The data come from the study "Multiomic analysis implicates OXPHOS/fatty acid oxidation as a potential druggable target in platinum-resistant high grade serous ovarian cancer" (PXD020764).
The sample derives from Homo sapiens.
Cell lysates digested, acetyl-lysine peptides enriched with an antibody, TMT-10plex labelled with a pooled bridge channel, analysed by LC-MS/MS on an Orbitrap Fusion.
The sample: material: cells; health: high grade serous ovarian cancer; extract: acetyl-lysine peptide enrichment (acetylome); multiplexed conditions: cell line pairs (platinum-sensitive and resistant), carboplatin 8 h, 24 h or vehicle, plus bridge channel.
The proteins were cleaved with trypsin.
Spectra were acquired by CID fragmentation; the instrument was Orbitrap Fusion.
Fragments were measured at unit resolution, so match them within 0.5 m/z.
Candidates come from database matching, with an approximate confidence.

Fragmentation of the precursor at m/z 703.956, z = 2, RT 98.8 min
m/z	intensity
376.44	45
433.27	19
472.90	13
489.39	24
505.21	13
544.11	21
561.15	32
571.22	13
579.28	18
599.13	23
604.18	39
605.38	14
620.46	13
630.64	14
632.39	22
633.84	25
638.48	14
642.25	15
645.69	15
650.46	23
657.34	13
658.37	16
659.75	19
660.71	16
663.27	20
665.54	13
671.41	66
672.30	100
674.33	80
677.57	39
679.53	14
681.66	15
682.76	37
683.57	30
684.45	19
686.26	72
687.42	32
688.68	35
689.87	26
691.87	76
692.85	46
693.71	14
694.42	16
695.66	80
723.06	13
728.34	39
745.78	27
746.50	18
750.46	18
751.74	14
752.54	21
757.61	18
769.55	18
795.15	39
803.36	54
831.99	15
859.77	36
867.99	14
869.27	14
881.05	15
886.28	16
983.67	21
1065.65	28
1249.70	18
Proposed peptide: [TMT6plex]-ISNLIVLHLR (0.55); or something unlisted (0.45)
Interpreted peaks:
750.46	y6
489.39	y8++
657.34	b4
752.54	b5-H2O